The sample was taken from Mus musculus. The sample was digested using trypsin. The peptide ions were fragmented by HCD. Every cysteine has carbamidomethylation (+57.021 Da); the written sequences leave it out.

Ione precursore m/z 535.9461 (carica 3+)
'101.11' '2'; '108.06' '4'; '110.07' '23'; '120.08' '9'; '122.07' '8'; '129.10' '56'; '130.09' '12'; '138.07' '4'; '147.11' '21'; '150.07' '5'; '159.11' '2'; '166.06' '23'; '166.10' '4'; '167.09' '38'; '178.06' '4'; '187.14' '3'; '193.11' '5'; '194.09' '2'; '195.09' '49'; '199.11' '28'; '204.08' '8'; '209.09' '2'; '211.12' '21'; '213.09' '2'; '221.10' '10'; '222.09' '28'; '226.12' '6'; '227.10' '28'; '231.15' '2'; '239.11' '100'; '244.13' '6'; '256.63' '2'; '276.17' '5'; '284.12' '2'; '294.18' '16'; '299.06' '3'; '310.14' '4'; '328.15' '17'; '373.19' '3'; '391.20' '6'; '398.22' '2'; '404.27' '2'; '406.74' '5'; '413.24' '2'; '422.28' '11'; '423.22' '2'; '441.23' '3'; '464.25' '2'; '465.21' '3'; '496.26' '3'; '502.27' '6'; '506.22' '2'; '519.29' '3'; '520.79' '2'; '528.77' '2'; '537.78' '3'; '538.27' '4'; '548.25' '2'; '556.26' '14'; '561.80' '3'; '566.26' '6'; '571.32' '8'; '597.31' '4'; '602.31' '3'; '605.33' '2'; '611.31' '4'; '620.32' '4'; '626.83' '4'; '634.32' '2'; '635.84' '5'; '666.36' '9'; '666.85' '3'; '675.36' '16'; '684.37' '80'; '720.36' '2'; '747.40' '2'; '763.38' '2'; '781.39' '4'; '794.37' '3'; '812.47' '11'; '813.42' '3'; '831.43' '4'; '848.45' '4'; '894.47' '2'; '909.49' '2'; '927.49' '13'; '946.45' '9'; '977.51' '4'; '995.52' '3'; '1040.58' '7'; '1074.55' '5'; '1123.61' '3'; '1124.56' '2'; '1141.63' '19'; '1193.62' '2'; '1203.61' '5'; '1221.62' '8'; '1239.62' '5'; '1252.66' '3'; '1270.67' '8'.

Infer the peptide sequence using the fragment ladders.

Taking the precursor at m/z 535.9461 with its charge of 3+, we get a neutral mass of 1604.816 Da.

Reading from the C-terminal end, the y series starts at water plus a proton (19.018):
y1 147.11: +128.09 = K
y2 294.18: +147.07 = F
y3 422.28: +128.10 = K
y5 684.37: +262.09 = possibly D + F, or M + M
y6 812.47: +128.10 = K
y7 927.49: +115.02 = D
y8 1040.58: +113.09 = L/I
y9 1141.63: +101.05 = T
y10 1270.67: +129.04 = E
From the last y ion to the whole peptide (MH+): 335.15 = a stretch that the mass alone does not identify

We read the b series from the N-terminus, starting from a proton (1.007):
b2 239.11: +238.10 = possibly H + T
b4 465.21: +226.10 = possibly E + P
b5 566.26: +101.05 = T
b7 794.37: +228.11 = possibly D + L/I, or E + V, or M + P

Joining the ladders at b 239.11 and y 1270.67: 97.05 = P

Together the steps give [238.10 Da]PETLDK[262.09 Da]KFK, with each open stretch written as its mass. Each L may be isoleucine.

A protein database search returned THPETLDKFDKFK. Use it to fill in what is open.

Gap 238.10 -> TH (238.107)
Gap 262.09 -> FD (262.095)
Calculated mass 1604.820 Da; observed 1604.816 Da.

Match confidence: confident
Annotation:
- Imm-K, 101.11
- Imm-H, 110.07
- Imm-F, 120.08
- y1-H2O, 129.10
- y1-NH3, 130.09
- y1, 147.11
- int PE-CO, 199.11
- int PE-H2O, 209.09
- a2, 211.12
- b2-H2O, 221.10
- int PE, 227.10
- b2, 239.11
- int DK, 244.13
- y2-H2O, 276.17
- y2, 294.18
- int PET-H2O, 310.14
- int PET, 328.15
- int DKF, 391.20
- y6-NH3 2+, 398.22
- y3-H2O, 404.27
- y6 2+, 406.74
- y3, 422.28
- int PETL, 441.23
- y7 2+, 464.25
- b4, 465.21
- y12 3+, 502.27
- int DKFD, 506.22
- y4-H2O, 519.29
- y8 2+, 520.79
- int FDKF, 538.27
- b5-H2O, 548.25
- int PETLD, 556.26
- b5, 566.26
- y9 2+, 571.32
- y10-H2O 2+, 626.83
- y10 2+, 635.84
- y5-H2O, 666.36
- y11-H2O 2+, 675.36
- y5, 684.37
- b7, 794.37
- y6, 812.47
- y7-H2O, 909.49
- y7, 927.49
- y8, 1040.58
- y9-H2O, 1123.61
- y9, 1141.63
- y10-H2O, 1252.66
- y10, 1270.67